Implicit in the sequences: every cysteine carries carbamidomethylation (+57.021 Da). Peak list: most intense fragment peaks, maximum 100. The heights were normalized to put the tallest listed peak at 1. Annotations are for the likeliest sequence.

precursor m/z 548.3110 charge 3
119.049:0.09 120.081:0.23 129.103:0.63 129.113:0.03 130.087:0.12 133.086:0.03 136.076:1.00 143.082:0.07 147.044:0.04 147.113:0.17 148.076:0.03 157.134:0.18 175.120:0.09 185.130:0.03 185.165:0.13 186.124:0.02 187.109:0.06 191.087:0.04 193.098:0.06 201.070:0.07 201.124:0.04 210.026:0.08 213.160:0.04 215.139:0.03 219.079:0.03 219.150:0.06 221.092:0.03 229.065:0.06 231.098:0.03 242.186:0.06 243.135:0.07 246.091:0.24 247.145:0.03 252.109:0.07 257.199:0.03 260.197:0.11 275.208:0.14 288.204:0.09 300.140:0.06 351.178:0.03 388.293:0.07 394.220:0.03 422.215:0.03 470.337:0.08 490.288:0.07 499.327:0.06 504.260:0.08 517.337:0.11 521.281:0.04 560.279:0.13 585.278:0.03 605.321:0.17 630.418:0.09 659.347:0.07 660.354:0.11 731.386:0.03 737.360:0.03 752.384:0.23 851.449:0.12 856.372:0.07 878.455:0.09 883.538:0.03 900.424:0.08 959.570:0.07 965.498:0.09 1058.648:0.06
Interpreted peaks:
147.113  y1 +K
275.208  y2 +K
388.293  y3 +I
517.337  y4 +E
630.418  y5 +I
959.570  y8 +TDL
1058.648  y9 +V
221.092  b2 +YG
585.278  b5 +INH
900.424  b8 +VTD
129.103  y1-18
130.087  y1-17
257.199  y2-18
499.327  y4-18
193.098  a2
351.178  internal-NHV
422.215  internal-GINH
136.076  Imm-Y
Best candidate: YGINHVTDLIEIKK (very strong, 99%)
Elemental formula: C75H123N19O22
Explained intensity: 43%
Bonds covered: 9 of 13
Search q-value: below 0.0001
Organism: Toxoplasma gondii
Order taken from the database: Y1-G2, I3-H5, T7-D8
Probably mixed in: MNVFDTELK/2 at m/z 548.77, with b2 246.091, y2 260.197, y4 490.288, y6 752.384, y7 851.449, y8 965.498

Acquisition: Organism(s): Toxoplasma gondii RH. The study looks for proteins that interact with the Toxoplasma gondii guanylate cyclase (GC) complex using BioID proximity labeling. Tachyzoites expressing endogenously tagged GC-BirA-3HA and parental untagged tachyzoites were labeled with biotin, and biotinylated proteins were captured on streptavidin beads and identified by LC-MS/MS, with two biological replicates per line. Proteolysis: trypsin. The data come from Q Exactive.